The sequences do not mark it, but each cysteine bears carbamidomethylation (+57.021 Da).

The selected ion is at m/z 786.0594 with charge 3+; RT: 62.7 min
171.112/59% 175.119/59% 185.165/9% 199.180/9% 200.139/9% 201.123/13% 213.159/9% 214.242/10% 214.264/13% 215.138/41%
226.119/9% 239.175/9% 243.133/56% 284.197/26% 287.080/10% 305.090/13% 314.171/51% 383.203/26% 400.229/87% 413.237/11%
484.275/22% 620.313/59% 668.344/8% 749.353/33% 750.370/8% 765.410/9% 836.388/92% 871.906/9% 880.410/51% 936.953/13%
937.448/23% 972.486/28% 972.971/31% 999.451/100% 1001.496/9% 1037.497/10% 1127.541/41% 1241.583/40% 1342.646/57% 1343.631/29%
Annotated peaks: 175.119 is y1 +R, 400.229 is y4 +PGA, 620.313 is y6 +GY, 749.353 is y7 +E, 836.388 is y8 +S, 999.451 is y9 +Y, 1127.541 is y10 +K, 1241.583 is y11 +N, 1342.646 is y12 +T, 880.410 is y16^2, 936.953 is y17^2 +L, 171.112 is b2 +AV, 284.197 is b3 +I, 413.237 is b4 +E, 484.275 is b5 +A, 383.203 is y4-NH3, 185.165 is int(VI-CO), 213.159 is int(VI), 215.138 is int(LT), 226.119 is int(PGA), 243.133 is int(IE), 287.080 is int(GSC-H2O), 305.090 is int(GSC), 314.171 is int(IEA), 937.448 is y17^2 M+1
Candidate peptides:
1. AVIEALGSCLTNKYSEGYPGAR [0.99]
Modifications: only the fixed ones
Formula: C102H162N28O34S
Share of listed intensity explained: 83%
Neutral mass: 2355.156 Da
Stretches of unproven order: A1-V2, G7-L10, G17-Y18, P19-A21

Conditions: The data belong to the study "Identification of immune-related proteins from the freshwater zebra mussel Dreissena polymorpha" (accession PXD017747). Organism of origin: Dreissena polymorpha. The protein sample was treated with trypsin for digestion. Data acquired on Q Exactive HF.